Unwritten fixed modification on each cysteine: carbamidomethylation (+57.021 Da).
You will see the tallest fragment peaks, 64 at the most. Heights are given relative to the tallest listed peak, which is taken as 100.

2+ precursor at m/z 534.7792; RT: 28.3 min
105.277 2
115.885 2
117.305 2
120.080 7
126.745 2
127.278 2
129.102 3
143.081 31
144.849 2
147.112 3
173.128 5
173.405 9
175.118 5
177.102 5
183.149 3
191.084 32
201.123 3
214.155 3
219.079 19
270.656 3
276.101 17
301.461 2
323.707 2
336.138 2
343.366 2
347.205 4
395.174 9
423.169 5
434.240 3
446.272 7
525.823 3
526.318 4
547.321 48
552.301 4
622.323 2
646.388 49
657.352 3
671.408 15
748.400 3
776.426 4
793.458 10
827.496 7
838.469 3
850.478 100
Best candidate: SMGFVTVTAR
Posterior probability: 99%
Mods: none | Chemical formula: C46H77N13O14S | Monoisotopic mass: 1067.5434 Da | Precursor error: +0.5 ppm | Bond coverage: 7 of 9 | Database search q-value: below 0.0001 | Protein: Acyl-coenzyme A thioesterase THEM4 (FEAC_08760, A0A0D8FYJ2) | Protein positions: 64-73 | Specificity: one end was not made by the enzyme | Order not fixed by the main ion series: S1-M2, T8-A9
Labelled peaks:
ion	m/z
y1	175.118
y3	347.205
y4	446.272
y5	547.321
y6	646.388
y7	793.458
y8	850.478
b2	219.079
b3	276.101
b4	423.169
y7-NH3	776.426
a2	191.084
a4	395.174
int. VT-CO	173.128
int. VT	201.123
int. MGF	336.138
F immonium	120.080

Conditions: Sample organism: Ferrimicrobium acidiphilum DSM 19497. The sample: strain: DSM 19497; material: cells. The peptides come from proteins digested with trypsin. Note that the data were acquired on Orbitrap Fusion with HCD fragmentation.